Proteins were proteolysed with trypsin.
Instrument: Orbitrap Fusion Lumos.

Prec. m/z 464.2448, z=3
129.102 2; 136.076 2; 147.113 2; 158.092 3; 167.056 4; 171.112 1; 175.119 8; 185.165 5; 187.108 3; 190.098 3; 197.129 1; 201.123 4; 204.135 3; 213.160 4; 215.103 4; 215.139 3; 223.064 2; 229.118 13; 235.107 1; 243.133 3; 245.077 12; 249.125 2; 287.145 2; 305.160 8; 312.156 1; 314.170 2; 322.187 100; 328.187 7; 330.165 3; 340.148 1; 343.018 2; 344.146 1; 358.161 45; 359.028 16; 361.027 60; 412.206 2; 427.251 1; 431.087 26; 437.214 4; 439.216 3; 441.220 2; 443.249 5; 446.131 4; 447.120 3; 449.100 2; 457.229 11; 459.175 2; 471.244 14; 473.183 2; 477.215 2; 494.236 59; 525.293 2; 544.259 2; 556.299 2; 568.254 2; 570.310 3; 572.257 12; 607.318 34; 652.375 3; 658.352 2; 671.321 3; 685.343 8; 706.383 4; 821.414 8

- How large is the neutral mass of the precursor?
  The calculation (m/z − 1.00728) × 3 returns 1389.713 Da.

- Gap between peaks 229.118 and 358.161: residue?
  A residue mass of 129.043, that of glutamate (E), matches the observed gap of 129.043.

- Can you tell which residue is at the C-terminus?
  Residue: arginine (R).

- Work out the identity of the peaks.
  {"158.092": "y1-NH3+", "171.112": "LG internal", "175.119": "y1+", "185.165": "IV-CO internal", "187.108": "VD-CO internal", "201.123": "a2+", "213.160": "IV internal", "215.103": "VD internal", "215.139": "EI-CO internal", "229.118": "b2+", "243.133": "EI internal", "245.077": "DE internal", "305.160": "y2-NH3+", "314.170": "VDV internal", "322.187": "y2+", "328.187": "IVD internal", "330.165": "a3+", "340.148": "b3-H2O+", "358.161": "b3+", "437.214": "y3+", "443.249": "a4+", "457.229": "DEIV internal", "471.244": "b4+", "494.236": "y4+", "570.310": "b5+", "607.318": "y5+", "685.343": "b6+", "706.383": "y6+", "821.414": "y7+"}

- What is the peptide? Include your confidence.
  IDEIVDVLGDFR 99%